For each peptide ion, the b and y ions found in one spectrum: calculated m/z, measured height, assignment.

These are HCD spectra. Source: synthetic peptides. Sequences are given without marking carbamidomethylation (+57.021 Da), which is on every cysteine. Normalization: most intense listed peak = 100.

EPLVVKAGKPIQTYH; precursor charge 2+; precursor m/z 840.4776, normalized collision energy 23
[156.077,80] <y1>
[319.140,26] <y2>
[340.187,17] <b3>
[420.188,21] <y3>
[439.255,47] <b4>
[538.324,42] <b5>
[548.246,13] <y4>
[621.354,35] <y11²⁺>
[666.419,16] <b6>
[670.888,27] <y12²⁺>
[727.430,24] <y13²⁺>
[737.456,29] <b7>
[758.383,100] <y6>
[762.943,57] <b14²⁺>
[775.956,98] <y14²⁺>
[794.477,21] <b8>
[886.478,20] <y7>
[922.572,41] <b9>
[943.500,70] <y8>
[1014.537,84] <y9>
[1142.632,87] <y10>
[1241.700,79] <y11>
[1260.767,17] <b12>
[1340.769,20] <y12>
[1361.815,16] <b13>
[1524.878,39] <b14>

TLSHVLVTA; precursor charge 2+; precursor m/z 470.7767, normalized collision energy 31
[191.103,100] <y2>
[215.139,8] <b2>
[290.171,2] <y3>
[326.195,5] <b6²⁺>
[375.729,2] <b7²⁺>
[426.253,5] <b8²⁺>
[439.230,22] <b4>
[538.298,66] <b5>
[651.382,88] <b6>
[750.451,44] <b7>
[851.499,3] <b8>

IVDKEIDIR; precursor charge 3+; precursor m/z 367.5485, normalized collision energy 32
[175.119,12] <y1>
[213.160,2] <b2>
[288.203,100] <y2>
[328.187,1] <b3>
[387.229,6] <y6²⁺>
[403.230,10] <y3>
[444.743,5] <y7²⁺>
[456.282,1] <b4>
[494.277,1] <y8²⁺>
[516.314,15] <y4>
[585.324,1] <b5>
[645.357,30] <y5>
[773.452,7] <y6>
[888.479,5] <y7>